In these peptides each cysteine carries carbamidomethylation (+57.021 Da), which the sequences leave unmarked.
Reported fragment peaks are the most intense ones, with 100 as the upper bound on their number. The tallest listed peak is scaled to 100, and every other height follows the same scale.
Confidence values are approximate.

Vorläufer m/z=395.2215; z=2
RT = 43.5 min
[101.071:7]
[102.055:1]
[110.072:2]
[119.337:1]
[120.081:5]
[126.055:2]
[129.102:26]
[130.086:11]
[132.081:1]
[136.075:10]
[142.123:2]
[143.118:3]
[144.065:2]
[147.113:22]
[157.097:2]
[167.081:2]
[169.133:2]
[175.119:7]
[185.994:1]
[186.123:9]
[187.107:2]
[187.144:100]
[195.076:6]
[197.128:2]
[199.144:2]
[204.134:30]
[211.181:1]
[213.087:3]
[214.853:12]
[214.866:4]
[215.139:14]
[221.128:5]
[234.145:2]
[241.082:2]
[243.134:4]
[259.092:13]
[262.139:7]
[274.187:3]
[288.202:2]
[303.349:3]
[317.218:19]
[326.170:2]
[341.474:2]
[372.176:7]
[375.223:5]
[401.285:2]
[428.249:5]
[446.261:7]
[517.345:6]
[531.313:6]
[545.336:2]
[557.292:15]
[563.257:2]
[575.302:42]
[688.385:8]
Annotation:
147.113 y1
204.134 y2
317.218 y3
446.261 y4
575.302 y5
688.385 y6
215.139 b2
129.102 y1-H2O
130.086 y1-NH3
186.123 y2-H2O
187.107 y2-NH3
428.249 y4-H2O
557.292 y5-H2O
197.128 b2-H2O
326.170 b3-H2O
187.144 a2
241.082 internal EE-H2O
243.134 internal LE
259.092 internal EE
372.176 internal LEE
102.055 imm(E)
Call: TLEEIGK
P(correct): 99%
Alternatives: -
Calculated monoisotopic mass: 788.4280 Da
Error: +0.6 ppm
Matched intensity: 74%
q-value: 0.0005

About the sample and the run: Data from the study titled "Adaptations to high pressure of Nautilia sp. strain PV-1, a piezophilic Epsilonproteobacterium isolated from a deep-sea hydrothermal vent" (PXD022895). The sample was obtained from Nautilia sp. PV-1. Experimental condition: strain: PV-1; material: cells; genome: NZ_CP026530. The digestion used trypsin. What were the spectra measured on? Q Exactive HF.